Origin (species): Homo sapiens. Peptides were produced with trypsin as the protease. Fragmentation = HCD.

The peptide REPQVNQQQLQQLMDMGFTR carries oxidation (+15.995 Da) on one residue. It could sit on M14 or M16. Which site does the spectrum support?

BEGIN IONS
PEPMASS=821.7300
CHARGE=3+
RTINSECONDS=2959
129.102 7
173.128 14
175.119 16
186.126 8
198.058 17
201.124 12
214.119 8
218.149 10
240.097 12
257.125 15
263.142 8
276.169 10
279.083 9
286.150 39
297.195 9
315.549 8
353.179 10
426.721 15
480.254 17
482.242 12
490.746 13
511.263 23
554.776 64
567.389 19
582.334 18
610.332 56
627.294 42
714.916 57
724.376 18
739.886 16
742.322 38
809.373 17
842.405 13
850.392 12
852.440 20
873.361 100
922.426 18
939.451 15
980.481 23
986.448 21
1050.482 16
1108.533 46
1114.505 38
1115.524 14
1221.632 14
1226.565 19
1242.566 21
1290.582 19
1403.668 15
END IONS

The modification is on M16: REPQVNQQQLQQLMDM(ox)GFTR. M16, not M14, is consistent with y5 at 627.294 and y6 at 742.322.

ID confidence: fairly high
Explained peaks: 175.119 y1, 186.126 internal VN-CO, 214.119 internal VN, 257.125 internal QQ, 276.169 y2, 286.150 b2, 426.721 b7 2+, 480.254 y4, 482.242 b8-NH3 2+, 490.746 b8 2+, 511.263 b4, 554.776 b9 2+, 582.334 a5, 610.332 b5, 627.294 y5, 724.376 b6, 742.322 y6, 852.440 b7, 873.361 y7, 980.481 b8, 986.448 y8, 1108.533 b9, 1114.505 y9, 1221.632 b10, 1242.566 y10